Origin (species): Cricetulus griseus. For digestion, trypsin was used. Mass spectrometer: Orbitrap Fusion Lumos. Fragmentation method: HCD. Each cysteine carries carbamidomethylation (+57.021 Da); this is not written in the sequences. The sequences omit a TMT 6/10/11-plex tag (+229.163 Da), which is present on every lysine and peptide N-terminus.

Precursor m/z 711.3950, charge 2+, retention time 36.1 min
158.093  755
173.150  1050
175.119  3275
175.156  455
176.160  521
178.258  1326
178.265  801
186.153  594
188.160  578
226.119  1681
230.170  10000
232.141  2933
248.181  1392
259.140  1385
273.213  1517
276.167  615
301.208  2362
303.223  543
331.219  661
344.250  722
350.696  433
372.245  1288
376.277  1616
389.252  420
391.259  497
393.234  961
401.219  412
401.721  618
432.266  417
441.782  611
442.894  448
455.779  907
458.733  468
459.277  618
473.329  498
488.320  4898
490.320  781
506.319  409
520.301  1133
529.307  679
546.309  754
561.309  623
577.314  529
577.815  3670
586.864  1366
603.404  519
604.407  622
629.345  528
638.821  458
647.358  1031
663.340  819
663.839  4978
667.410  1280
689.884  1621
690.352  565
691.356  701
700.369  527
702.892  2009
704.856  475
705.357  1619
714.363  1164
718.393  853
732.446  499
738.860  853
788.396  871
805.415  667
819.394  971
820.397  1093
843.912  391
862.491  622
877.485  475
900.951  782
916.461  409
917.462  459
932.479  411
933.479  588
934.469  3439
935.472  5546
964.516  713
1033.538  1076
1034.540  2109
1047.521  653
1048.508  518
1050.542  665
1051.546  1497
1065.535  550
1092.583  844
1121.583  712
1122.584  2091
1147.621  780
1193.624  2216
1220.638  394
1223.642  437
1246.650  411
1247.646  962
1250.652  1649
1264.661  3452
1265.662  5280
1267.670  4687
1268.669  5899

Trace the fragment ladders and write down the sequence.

Converting the precursor at m/z 711.3950 (2+) to neutral mass gives 1420.775 Da.

The y ladder begins at 19.018 (water plus a proton) and is read from the C-terminus:
y1 175.119: +156.101 = R
y2 276.167: +101.048 = T
y3 389.252: +113.085 = L/I
y4 488.320: +99.068 = V
y ion 1050.542: +562.222 = an unresolved gap
y ion 1121.583: +71.041 = A
Delta (MH+ - last y): 300.20 = A with the terminal +229.16

In the b series, reading runs from the N-terminus and begins at a proton (1.007):
b1 301.208: +300.201 = A with the terminal +229.16
b2 372.245: +71.037 = A
b3 459.277: +87.032 = S
b4 546.309: +87.032 = S
b5 647.358: +101.049 = T
b6 718.393: +71.035 = A
b8 934.469: +216.076 = a gap (could be D + T, or E + S, in either order)
b9 1033.538: +99.069 = V
Step from the final b ion to the whole peptide (MH+ - H2O): 370.23 = an unresolved gap

Sequence with mass gaps: AASSTA<216.076>VLTR. Each L may be isoleucine.

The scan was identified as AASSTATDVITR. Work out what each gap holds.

- TD: calculated 216.075, observed 216.076
Its calculated mass is 1420.772 Da, and the precursor gives 1420.775.

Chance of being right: 99%
Marked peaks: 175.119 y1 +R, 276.167 y2 +T, 389.252 y3 +I, 488.320 y4 +V, 1050.542 y10, 1121.583 y11 +A, 301.208 b1 +A, 372.245 b2 +A, 459.277 b3 +S, 546.309 b4 +S, 647.358 b5 +T, 718.393 b6 +A, 934.469 b8 +TD, 1033.538 b9 +V, 158.093 y1-NH3, 259.140 y2-NH3, 629.345 b5-H2O, 916.461 b8-H2O, 273.213 a1, 344.250 a2, 230.170 cleaved tag, 917.462 b8-H2O M+1
Likely interfering peptide: TTEEELNK (2+, m/z 711.40): 376.277 y1, 432.266 b2, 490.320 y2, 561.309 b3, 603.404 y3, 690.352 b4, 732.446 y4, 819.394 b5, 932.479 b6